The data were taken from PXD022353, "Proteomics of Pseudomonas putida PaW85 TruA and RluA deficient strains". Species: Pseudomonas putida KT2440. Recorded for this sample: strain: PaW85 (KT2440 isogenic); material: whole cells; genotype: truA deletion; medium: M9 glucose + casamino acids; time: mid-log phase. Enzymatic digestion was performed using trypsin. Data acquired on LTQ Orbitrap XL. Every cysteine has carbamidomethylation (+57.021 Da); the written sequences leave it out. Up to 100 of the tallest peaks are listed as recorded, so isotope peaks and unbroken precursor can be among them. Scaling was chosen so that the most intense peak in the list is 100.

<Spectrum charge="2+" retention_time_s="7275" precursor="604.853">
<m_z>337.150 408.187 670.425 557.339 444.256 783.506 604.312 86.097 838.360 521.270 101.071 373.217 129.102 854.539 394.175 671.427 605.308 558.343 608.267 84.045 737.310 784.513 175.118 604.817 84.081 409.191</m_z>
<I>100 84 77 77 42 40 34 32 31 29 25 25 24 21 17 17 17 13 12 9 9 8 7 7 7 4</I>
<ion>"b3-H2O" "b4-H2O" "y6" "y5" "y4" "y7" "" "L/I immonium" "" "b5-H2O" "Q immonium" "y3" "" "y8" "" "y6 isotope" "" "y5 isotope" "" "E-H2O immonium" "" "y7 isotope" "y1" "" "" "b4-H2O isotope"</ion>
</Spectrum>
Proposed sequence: EPQALILAPTR [99%]
PTMs: none
Share of listed intensity explained: 80%
Bond coverage: 7 of 10
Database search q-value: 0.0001
From protein: ATP-dependent RNA helicase DeaD (deaD, Q88LR1)
Location: 74-84
Order not fixed by the main ion series: E1-Q3, P9-T10